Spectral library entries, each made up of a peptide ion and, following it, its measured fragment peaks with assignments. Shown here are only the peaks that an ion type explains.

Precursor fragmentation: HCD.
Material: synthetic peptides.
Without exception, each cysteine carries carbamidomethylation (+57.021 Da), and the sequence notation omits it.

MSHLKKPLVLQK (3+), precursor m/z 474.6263
104.053(0.064) Imm-M
129.103(0.209) y1-H2O+
147.113(0.140) y1+
191.085(0.082) a2+
219.080(0.111) b2+
338.128(0.055) b3-H2O+
349.234(0.801) y6++
356.139(0.168) b3+
363.211(0.403) b6++
388.255(0.082) y3+
401.937(1.000) y10+++
411.737(0.076) b7++
413.282(0.173) y7++
430.948(0.227) y11+++
468.283(0.159) b8++
468.626(0.766) p-H2O+++
468.959(0.780) p-H2O+++ iso1
469.229(0.168) b4+
477.326(0.144) y8++
487.323(0.155) y4+
517.813(0.093) b9++
533.871(0.265) y9++
574.356(0.090) b10++
597.320(0.100) b5+
600.407(0.063) y5+
602.402(0.350) y10++
629.871(0.048) b11-NH3++
638.385(0.214) b11++
645.918(0.432) y11++
697.462(0.265) y6+
725.413(0.161) b6+
Posterior probability: 0.99

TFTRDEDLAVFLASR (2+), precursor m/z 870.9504
120.081(0.495) Imm-F
158.092(0.122) y1-NH3+
175.119(0.536) y1+
221.128(0.723) a2+
245.124(0.234) y2-NH3+
249.123(0.294) b2+
262.151(0.160) y2+
316.162(0.152) y3-NH3+
333.188(0.164) y3+
446.273(0.126) y4+
525.249(0.141) b9++
593.340(0.334) y5+
621.297(0.104) b5+
692.408(0.179) y6+
746.885(0.128) y13++
750.336(0.091) b6+
763.442(0.291) y7+
861.944(0.319) p-H2O++
865.366(0.794) b7+
876.527(1.000) y8+
978.452(0.157) b8+
991.555(0.219) y9+
1049.490(0.514) b9+
1120.587(0.494) y10+
1148.556(0.441) b10+
1235.641(0.344) y11+
1267.629(0.116) a11+
1295.638(0.231) b11+
1374.683(0.184) y12-NH3+
1475.755(0.233) y13-NH3+
Posterior probability: 0.99

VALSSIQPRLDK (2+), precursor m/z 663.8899
129.102(0.165) y1-H2O+
147.113(0.315) y1+
171.113(0.402) b2+
284.197(0.164) b3+
371.228(0.127) b4+
522.295(0.299) y9++
553.334(0.116) b6-H2O+
578.836(1.000) y10++
614.356(0.416) y11++
628.377(0.730) y5+
654.887(0.148) p-H2O++
655.382(0.170) p-NH3++
756.436(0.448) y6+
869.520(0.234) y7+
956.554(0.420) y8+
1043.583(0.597) y9+
1156.673(0.203) y10+
Posterior probability: 0.99